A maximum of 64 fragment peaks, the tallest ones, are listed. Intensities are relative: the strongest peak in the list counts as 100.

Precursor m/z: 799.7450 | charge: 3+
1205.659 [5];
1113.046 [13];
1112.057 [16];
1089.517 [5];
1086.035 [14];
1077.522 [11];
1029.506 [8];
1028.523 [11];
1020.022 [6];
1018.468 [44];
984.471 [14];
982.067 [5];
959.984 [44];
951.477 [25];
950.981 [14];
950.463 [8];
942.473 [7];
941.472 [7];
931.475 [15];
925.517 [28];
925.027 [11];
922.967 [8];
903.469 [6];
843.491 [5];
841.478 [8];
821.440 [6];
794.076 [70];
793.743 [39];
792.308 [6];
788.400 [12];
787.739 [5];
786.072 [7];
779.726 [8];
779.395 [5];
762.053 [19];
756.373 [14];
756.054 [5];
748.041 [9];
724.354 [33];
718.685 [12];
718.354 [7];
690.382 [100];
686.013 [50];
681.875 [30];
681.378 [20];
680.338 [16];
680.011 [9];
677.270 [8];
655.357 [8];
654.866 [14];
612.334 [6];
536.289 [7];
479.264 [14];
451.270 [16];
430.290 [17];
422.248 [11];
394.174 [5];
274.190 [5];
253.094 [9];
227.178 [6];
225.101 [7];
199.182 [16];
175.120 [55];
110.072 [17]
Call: ILDHGGYFDAPPRDLANDVRR (confident)
PTMs: none | Calculated monoisotopic mass: 2396.1985 Da | Error: +6.1 ppm | Backbone bonds with an ion: 11 of 20 | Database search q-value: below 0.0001 | Neutral mass: 2396.213 Da | Order taken from the database: G6-Y7, F8-D9, P11-D14, L15-D18, V19-R20
Interpreted peaks: {"175.12": "y1", "430.29": "y3", "843.49": "y7", "422.25": "y7^2", "654.87": "y11^2", "690.38": "y12^2", "821.44": "y14^2", "931.48": "y16^2", "959.98": "y17^2", "1028.52": "y18^2", "686.01": "y18^3", "1086.04": "y19^2", "724.35": "y19^3", "762.05": "y20^3", "227.18": "b2", "479.26": "b4", "536.29": "b5", "756.37": "b7", "1018.47": "b9", "1089.52": "b10", "984.47": "b18^2", "1112.06": "b20^2", "681.38": "y12-18^2", "681.88": "y12-17^2", "922.97": "y16-17^2", "950.98": "y17-18^2", "951.48": "y17-17^2", "1077.52": "y19-17^2", "199.18": "a2", "451.27": "a4", "793.74": "precursor-18^3", "794.08": "precursor-17^3", "225.10": "internal DH-28", "253.09": "internal DH", "110.07": "immonium H"}

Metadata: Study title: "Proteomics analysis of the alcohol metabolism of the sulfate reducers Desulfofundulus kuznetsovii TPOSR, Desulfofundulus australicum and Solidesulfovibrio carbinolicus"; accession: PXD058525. Recorded for this sample: material: cells; genotype: wild type; treatment: electron donor: ethanol; dose: 20 mM; medium: sulfate basal medium with cobalt and vitamin B12; time: mid-exponential phase. The protease here was trypsin. Instrument and fragmentation method: Orbitrap Exploris 480, HCD.